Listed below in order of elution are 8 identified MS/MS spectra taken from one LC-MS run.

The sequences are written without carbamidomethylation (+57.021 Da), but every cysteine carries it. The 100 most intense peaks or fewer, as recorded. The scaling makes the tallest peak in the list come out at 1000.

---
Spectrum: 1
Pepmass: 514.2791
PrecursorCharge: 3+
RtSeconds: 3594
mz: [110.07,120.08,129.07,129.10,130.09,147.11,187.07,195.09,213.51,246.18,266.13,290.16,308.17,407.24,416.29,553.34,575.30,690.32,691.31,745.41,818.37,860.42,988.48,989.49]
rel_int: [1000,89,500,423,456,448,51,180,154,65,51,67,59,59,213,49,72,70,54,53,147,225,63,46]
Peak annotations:
147.11	y1
246.18	y2
416.29	y4
553.34	y5
129.07	b2
818.37	b8
988.48	b10
129.10	y1-H2O
130.09	y1-NH3
187.07	int AD
195.09	int HG
266.13	int AHG
308.17	int VAH
407.24	int HGLV
110.07	imm H
120.08	imm F
989.49	b10 13C
Rank 1: GADGFRVDVAHGLVK
Conf.: 90%
Molecular formula: C68H109N21O20; Monoisotopic mass: 1539.8158 Da; Mass error: -0.2 ppm

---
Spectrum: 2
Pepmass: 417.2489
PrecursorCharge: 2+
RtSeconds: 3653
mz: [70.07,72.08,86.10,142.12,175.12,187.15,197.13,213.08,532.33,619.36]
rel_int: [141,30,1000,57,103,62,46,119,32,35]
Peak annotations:
175.12	y1
532.33	y4
619.36	y5
197.13	b2-H2O
187.15	a2
70.07	imm P
86.10	imm L/I
Rank 1: ITSPLFR
Conf.: 95%
Molecular formula: C39H64N10O10; Monoisotopic mass: 832.4807 Da; Mass error: +3.1 ppm

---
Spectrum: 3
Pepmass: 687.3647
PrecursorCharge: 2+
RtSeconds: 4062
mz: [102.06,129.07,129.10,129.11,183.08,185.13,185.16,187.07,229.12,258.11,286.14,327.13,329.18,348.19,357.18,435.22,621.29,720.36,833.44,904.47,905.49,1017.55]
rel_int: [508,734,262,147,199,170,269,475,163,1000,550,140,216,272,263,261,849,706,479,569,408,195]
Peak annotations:
348.19	y4
435.22	y5
621.29	y7
720.36	y8
833.44	y9
904.47	y10
1017.55	y11
129.07	b2
258.11	b3
357.18	b4
129.10	y1-H2O
329.18	a4
185.13	int LA
187.07	int GE
229.12	int EV
286.14	int GEV
102.06	imm E
Rank 1: AGEVLAIVGESGSGK
Conf.: 99%
Molecular formula: C58H100N16O22; Monoisotopic mass: 1372.7198 Da; Mass error: -3.6 ppm

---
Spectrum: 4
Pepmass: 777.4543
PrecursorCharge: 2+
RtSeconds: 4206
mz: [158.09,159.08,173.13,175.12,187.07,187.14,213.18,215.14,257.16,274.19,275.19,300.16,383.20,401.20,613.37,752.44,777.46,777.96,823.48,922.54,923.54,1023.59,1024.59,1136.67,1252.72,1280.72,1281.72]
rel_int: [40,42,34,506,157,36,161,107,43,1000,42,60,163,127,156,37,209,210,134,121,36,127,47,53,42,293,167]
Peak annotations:
175.12	y1
274.19	y2
613.37	y5
187.07	b2
300.16	b3
401.20	b4
1280.72	b12
158.09	y1-NH3
257.16	y2-NH3
752.44	y6-NH3
823.48	y7-NH3
922.54	y8-NH3
1023.59	y9-NH3
383.20	b4-H2O
159.08	a2
1252.72	a12
777.46	precursor++
187.14	int LT-CO
215.14	int LT
275.19	y2 13C
777.96	precursor++ 13C
923.54	y8-NH3 13C
1024.59	y9-NH3 13C
1281.72	b12 13C
Rank 1: GELTLTVARPIEVR
Conf.: 90%
Molecular formula: C68H120N20O21; Monoisotopic mass: 1552.8937 Da; Mass error: +0.2 ppm

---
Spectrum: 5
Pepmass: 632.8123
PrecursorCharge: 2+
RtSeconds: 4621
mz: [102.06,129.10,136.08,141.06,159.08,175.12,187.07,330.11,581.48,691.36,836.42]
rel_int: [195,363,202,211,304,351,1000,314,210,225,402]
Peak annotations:
175.12	y1
836.42	y7
187.07	b2
159.08	a2
102.06	imm E
Rank 1: GEELSIADFQR
Conf.: 90%
Molecular formula: C54H85N15O20; Monoisotopic mass: 1263.6095 Da; Mass error: +0.4 ppm

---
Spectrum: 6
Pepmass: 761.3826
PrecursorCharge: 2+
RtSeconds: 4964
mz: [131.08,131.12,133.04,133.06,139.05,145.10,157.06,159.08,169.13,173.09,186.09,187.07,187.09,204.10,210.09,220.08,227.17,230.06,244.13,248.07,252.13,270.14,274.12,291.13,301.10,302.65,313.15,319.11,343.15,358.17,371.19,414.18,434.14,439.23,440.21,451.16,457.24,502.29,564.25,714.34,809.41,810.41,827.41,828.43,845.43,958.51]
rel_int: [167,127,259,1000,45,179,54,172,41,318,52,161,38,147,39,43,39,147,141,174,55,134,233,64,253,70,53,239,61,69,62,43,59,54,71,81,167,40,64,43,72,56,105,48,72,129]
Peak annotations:
133.06	y1
204.10	y2
291.13	y3
451.16	y4
564.25	y5
173.09	b2
244.13	b3
358.17	b4
457.24	b5
845.43	b9
958.51	b10
186.09	y2-H2O
187.07	y2-NH3
434.14	y4-NH3
439.23	b5-H2O
440.21	b5-NH3
714.34	b8-H2O
827.41	b9-H2O
145.10	a2
131.08	int SA-CO
159.08	int SA
220.08	int CS-CO
227.17	int LI
230.06	int CS-H2O
248.07	int CS
274.12	int LC
301.10	int CSA-H2O
319.11	int CSA
133.04	imm C(cam)
Rank 1: TAANVSSTLILCSAN
Conf.: 99%
Molecular formula: C62H108N18O24S; Monoisotopic mass: 1520.7505 Da; Mass error: +0.1 ppm

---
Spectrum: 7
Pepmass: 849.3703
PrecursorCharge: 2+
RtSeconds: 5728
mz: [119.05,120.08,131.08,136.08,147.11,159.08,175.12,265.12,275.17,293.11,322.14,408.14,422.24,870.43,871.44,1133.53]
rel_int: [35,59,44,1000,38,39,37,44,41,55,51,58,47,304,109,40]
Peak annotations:
147.11	y1
275.17	y3
422.24	y4
870.43	y8
159.08	b2
322.14	b3
131.08	a2
265.12	int TY
293.11	int YE
408.14	int YED
120.08	imm F
136.08	imm Y
871.44	y8 13C
Rank 1: SAYEDFDPSTYFGAK
Conf.: 90%
Molecular formula: C78H104N16O27; Monoisotopic mass: 1696.7257 Da; Mass error: +0.2 ppm

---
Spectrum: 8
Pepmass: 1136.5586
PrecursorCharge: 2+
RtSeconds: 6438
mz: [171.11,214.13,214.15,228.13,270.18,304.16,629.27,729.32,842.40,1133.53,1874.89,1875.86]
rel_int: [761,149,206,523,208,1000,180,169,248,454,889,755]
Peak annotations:
304.16	y2
729.32	y5
842.40	y6
1133.53	y8
1874.89	y16
171.11	b2
270.18	b3
228.13	int VQ
Rank 1: VAVQPGGCSGLIYQLYFDER
Conf.: 90%
Molecular formula: C102H154N26O31S; Monoisotopic mass: 2271.0994 Da; Mass error: +1.4 ppm

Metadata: Derived from Microbacterium sp. LEw-1055. Experimental condition: strain: Viu22. Proteolytic enzyme: trypsin. Which instrument? Q Exactive HF.